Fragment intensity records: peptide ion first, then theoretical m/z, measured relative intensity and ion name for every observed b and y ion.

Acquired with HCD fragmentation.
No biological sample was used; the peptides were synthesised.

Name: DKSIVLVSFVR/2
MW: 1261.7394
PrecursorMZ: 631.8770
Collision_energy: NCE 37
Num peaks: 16
175.119 29 y1
244.129 46 b2
272.160 3 b5^2+
274.187 3 y2
331.161 28 b3
421.256 6 y3
444.245 8 b4
508.288 24 y4
543.314 4 b5
574.364 1 y10^2+
607.356 38 y5
656.398 2 b6
720.440 76 y6
819.509 100 y7
932.593 47 y8
1019.625 94 y9

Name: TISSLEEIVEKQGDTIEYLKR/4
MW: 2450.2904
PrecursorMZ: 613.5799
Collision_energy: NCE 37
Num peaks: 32
175.119 45 y1
215.139 100 b2
290.184 6 y4^2+
302.171 6 b3
303.214 15 y2
354.706 3 y5^2+
389.203 7 b4
411.248 4 y6^2+
416.298 19 y3
461.771 4 y7^2+
547.796 3 y9^2+
579.361 51 y4
611.825 7 y10^2+
631.330 2 b6
675.872 38 y11^2+
708.404 65 y5
740.394 24 y12^2+
746.393 2 y19^3+
765.388 2 b14^2+
789.928 40 y13^2+
821.488 21 y6
846.470 28 y14^2+
910.991 24 y15^2+
922.536 31 y7
975.513 24 y16^2+
1032.055 5 y17^2+
1037.563 13 y8
1094.584 57 y9
1222.643 45 y10
1350.738 12 y11
1479.780 13 y12
1578.849 3 y13

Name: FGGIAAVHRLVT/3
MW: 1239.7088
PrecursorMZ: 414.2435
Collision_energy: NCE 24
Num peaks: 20
120.066 2 y1
205.097 13 b2
219.134 1 y2
262.119 3 b3
313.193 5 y5^2+
362.727 2 y6^2+
398.245 5 y7^2+
433.764 20 y8^2+
446.240 1 b5
455.256 2 b9^2+
490.306 5 y9^2+
511.798 3 b10^2+
517.277 2 b6
518.817 34 y10^2+
547.327 100 y11^2+
561.333 1 b11^2+
625.378 18 y5
724.446 10 y6
795.484 9 y7
866.521 8 y8

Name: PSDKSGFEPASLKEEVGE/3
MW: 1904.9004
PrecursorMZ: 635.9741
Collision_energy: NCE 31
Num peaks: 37
148.060 68 y1
185.092 13 b2
205.082 100 y2
300.119 16 b3
304.150 12 y3
360.172 7 b7^2+
424.693 45 b8^2+
428.214 25 b4
433.193 2 y4
473.219 48 b9^2+
508.738 22 b10^2+
515.246 8 b5
529.772 85 y10^2+
552.254 11 b11^2+
562.235 3 y5
572.267 7 b6
594.293 3 y11^2+
608.796 4 b12^2+
672.843 2 b13^2+
690.330 26 y6
719.336 22 b7
737.365 11 b14^2+
801.886 29 b15^2+
803.415 22 y7
803.902 3 y15^2+
848.378 88 b8
851.420 26 b16^2+
861.415 5 y16^2+
879.931 11 b17^2+
890.447 49 y8
904.931 10 y17^2+
961.484 19 y9
1016.468 6 b10
1058.536 42 y10
1103.500 4 b11
1187.579 2 y11
1216.584 6 b12

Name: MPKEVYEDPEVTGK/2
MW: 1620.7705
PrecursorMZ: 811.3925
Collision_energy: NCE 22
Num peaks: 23
204.134 5 y2
229.101 4 b2
305.182 13 y3
357.195 12 b3
404.250 7 y4
486.238 13 b4
585.307 21 b5
630.346 56 y6
697.346 100 y12^2+
738.340 2 b13^2+
745.373 8 y7
745.872 30 y13^2+
748.370 8 b6
874.415 11 y8
877.412 7 b7
992.439 40 b8
1037.479 26 y9
1136.547 19 y10
1218.535 3 b10
1265.590 15 y11
1317.603 10 b11
1393.685 7 y12
1418.651 3 b12

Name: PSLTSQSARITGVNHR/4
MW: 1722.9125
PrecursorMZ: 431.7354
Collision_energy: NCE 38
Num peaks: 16
156.593 7 y2^2+
175.119 100 y1
185.092 42 b2
298.176 5 b3
312.178 25 y2
399.224 7 b4
426.221 38 y3
464.746 5 b9^2+
512.294 6 y9^2+
555.810 28 y10^2+
582.311 18 y5
619.839 12 y11^2+
663.355 31 y12^2+
683.358 25 y6
713.879 50 y13^2+
796.442 11 y7

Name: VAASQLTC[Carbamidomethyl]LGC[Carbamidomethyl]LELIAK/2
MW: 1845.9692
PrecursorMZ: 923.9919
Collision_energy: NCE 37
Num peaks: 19
147.113 28 y1
171.113 100 b2
218.150 59 y2
242.150 54 b3
329.182 32 b4
331.234 34 y3
444.318 41 y4
457.241 12 b5
570.325 8 b6
573.361 24 y5
671.372 3 b7
686.445 12 y6
903.497 69 y8
1016.581 27 y9
1176.612 35 y10
1277.659 49 y11
1390.743 17 y12
1518.802 3 y13
1605.834 3 y14